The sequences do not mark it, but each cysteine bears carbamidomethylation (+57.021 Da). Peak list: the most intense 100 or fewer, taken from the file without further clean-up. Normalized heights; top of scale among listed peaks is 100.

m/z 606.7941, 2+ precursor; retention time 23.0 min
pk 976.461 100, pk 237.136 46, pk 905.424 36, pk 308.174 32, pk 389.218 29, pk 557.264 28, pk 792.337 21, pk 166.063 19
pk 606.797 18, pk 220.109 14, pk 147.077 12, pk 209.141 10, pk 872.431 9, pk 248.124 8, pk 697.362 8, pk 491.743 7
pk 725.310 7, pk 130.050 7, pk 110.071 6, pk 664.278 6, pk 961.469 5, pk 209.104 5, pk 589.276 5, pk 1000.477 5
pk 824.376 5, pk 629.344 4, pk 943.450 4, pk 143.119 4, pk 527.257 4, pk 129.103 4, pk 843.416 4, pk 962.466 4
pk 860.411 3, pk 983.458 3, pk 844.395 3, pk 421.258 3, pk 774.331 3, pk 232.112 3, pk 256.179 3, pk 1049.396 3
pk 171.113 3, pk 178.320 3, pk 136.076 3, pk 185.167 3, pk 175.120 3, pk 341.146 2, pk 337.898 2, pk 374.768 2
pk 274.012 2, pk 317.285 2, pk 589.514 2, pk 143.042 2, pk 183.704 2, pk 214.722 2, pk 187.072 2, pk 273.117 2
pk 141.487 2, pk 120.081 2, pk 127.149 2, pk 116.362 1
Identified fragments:
  110.071 imm H
  209.104 HA internal
  209.141 a(2)
  237.136 b(2)
  256.179 VR internal
  308.174 b(3)
  389.218 y(3)
  421.258 b(4)
  557.264 y(9)²⁺
  606.797 p²⁺
  664.278 y(5)
  774.331 y(6)-H2O
  792.337 y(6)
  824.376 b(7)
  905.424 y(7)
  976.461 y(8)
Candidate: VHAIQCDVRD
Confidence: strong
Modified residues: only the fixed ones; Chemical formula: C49H81N17O17S; Theoretical neutral mass: 1211.5717 Da; Explained intensity: 64%; Cleavages seen: 6 of 9; Source protein: 2,4-dienoyl-CoA reductase [(3E)-enoyl-CoA-producing], mitochondrial (DECR1, Q16698); Precursor neutral mass: 1211.574 Da; Order taken from the database: C6-D7, V8-D10

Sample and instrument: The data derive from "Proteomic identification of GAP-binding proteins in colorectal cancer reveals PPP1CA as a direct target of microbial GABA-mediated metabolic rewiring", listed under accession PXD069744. Species of origin: Homo sapiens. The sample: strain: RKO; material: cell lysate; health: colorectal cancer; treatment: glyceraldehyde 3-phosphate. Proteins were cut into peptides with trypsin. These are HCD spectra acquired on Orbitrap Fusion Lumos.